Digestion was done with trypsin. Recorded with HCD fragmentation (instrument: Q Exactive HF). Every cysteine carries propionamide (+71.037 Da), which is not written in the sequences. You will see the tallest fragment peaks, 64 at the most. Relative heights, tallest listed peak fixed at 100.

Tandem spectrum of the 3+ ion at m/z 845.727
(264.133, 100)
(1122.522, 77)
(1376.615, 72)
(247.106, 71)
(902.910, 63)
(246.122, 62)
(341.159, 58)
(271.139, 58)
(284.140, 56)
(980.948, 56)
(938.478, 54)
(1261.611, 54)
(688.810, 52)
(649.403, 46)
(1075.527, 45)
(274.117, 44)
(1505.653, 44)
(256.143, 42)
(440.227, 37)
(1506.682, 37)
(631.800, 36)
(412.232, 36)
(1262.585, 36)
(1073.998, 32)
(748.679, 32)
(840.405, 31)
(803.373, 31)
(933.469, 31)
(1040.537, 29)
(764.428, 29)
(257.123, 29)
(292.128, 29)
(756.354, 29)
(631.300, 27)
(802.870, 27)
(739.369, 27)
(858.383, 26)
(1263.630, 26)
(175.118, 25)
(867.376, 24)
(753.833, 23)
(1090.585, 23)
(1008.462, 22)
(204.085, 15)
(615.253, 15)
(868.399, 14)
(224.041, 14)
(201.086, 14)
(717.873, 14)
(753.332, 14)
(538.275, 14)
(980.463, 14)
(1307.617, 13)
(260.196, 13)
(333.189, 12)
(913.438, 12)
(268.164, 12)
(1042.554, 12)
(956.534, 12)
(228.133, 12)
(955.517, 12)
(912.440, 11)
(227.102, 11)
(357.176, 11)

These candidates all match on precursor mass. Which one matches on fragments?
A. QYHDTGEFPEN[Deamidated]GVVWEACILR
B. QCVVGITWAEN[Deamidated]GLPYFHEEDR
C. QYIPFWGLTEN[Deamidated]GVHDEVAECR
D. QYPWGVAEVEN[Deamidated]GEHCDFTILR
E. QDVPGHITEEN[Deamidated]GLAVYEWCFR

QYPWGVAEVEN[Deamidated]GEHCDFTILR, choice D. Number of matched b and y ions: 3 for A, 4 for B, 3 for C, 18 for D and 1 for E.

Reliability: 0.98
Matched peaks: 264.133 a2; 1122.522 y19 2+; 1376.615 y11; 902.910 y15 2+; 341.159 internal PWG; 284.140 internal PW; 980.948 y17 2+; 938.478 y7; 1261.611 y10; 688.810 y11 2+; 649.403 y5; 1075.527 y8; 274.117 b2-H2O; 1505.653 y12; 256.143 internal PW-CO; 440.227 internal PWGV; 631.800 y10 2+ isotope; 1073.998 y18 2+; 748.679 y19 3+; 803.373 y13 2+ isotope; 764.428 y6; 292.128 b2; 631.300 y10 2+; 802.870 y13 2+; 858.383 y14-H2O 2+; 175.118 y1; 753.833 y12 2+ isotope; 615.253 b5-NH3; 201.086 internal AE; 753.332 y12 2+; 538.275 y8 2+; 913.438 b8-H2O; 228.133 internal GVA; 357.176 internal GVAE